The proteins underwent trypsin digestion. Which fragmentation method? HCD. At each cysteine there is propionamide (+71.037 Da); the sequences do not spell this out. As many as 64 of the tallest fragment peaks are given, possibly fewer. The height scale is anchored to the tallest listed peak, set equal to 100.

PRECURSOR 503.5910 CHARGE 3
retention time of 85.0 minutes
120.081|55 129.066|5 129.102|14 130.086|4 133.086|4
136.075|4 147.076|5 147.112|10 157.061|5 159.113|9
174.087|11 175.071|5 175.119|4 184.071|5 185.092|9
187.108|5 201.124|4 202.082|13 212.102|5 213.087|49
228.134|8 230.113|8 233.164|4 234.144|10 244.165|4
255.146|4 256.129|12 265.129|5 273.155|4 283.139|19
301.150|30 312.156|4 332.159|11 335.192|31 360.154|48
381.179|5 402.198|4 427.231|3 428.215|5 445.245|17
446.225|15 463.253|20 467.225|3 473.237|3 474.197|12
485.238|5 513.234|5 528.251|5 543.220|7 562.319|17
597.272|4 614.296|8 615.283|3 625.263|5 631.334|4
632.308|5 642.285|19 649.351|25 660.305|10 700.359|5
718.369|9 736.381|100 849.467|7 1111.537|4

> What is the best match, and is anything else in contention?
NSVPDFISSVQTSK
Confidence in the match: confident

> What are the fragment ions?
147.112: y1; 234.144: y2; 335.192: y3; 463.253: y4; 562.319: y5; 649.351: y6; 736.381: y7; 849.467: y8; 202.082: b2; 301.150: b3; 513.234: b5; 660.305: b6; 129.102: y1-H2O; 130.086: y1-NH3; 445.245: y4-H2O; 446.225: y4-NH3; 631.334: y6-H2O; 718.369: y7-H2O; 184.071: b2-H2O; 283.139: b3-H2O; 381.179: b4-NH3; 642.285: b6-H2O; 174.087: a2; 273.155: a3; 485.238: a5; 632.308: a6; 147.076: int. SS-CO; 157.061: int. SS-H2O; 159.113: int. SV-CO; 175.071: int. SS; 185.092: int. PD-CO; 187.108: int. SV; 201.124: int. IS; 212.102: int. QT-H2O; 213.087: int. PD; 228.134: int. VQ; 230.113: int. QT; 312.156: int. VPD; 360.154: int. PDF; 402.198: int. SSVQ; 473.237: int. PDFI; 120.081: F immonium

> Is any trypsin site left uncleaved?
There are none.

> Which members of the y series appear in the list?
y1, y2, y3, y4, y5, y6, y7 and y8.

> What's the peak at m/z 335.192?
The annotation at m/z 335.192 is y3, which stands for the last 3 residues (TSK), charge 1+.